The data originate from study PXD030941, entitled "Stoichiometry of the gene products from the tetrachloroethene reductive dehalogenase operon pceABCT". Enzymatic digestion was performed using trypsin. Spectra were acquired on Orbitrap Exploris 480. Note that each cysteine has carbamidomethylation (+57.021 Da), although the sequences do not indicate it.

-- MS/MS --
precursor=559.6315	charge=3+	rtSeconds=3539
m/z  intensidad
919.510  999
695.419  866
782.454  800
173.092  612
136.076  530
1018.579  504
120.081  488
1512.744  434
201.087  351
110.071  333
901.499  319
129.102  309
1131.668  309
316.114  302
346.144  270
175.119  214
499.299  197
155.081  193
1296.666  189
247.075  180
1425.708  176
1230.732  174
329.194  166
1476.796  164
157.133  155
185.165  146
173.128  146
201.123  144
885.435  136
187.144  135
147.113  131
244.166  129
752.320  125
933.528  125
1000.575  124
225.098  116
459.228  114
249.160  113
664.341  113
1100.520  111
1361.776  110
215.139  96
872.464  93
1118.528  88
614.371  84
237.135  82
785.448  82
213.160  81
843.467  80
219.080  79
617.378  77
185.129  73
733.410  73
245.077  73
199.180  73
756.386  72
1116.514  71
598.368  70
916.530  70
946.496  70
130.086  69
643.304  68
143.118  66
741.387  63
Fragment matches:
* 110.071 = H immonium
* 155.081 = internal-PG
* 173.092 = a2
* 175.119 = y1
* 185.165 = internal-VI-CO
* 201.087 = b2
* 213.160 = internal-VI
* 219.080 = internal-DM-CO
* 225.098 = internal-HS
* 237.135 = internal-VH
* 245.077 = internal-ED
* 247.075 = internal-DM
* 316.114 = b3
* 329.194 = y3
* 346.144 = internal-DMV
* 459.228 = internal-DMVI
* 499.299 = y5
* 598.368 = y6
* 695.419 = y7
* 782.454 = y8
* 901.499 = y9-H2O
* 919.510 = y9
* 1000.575 = y10-H2O
* 1018.579 = y10
* 1131.668 = y11
* 1230.732 = y12
* 1361.776 = y13
* 1476.796 = y14
Hits:
1. AEDMVIVHSPVGLPGR | 99%
PTMs: none; Elemental formula: C73H121N21O22S; Calculated monoisotopic mass: 1675.8716 Da; Precursor error: +0.7 ppm; Explained intensity: 61%; Bond coverage: 12 of 15; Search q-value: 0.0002; Measured neutral mass: 1675.873 Da; Termini: one end was not made by the enzyme; Order taken from the database: A1-E2, G12-L13, P14-G15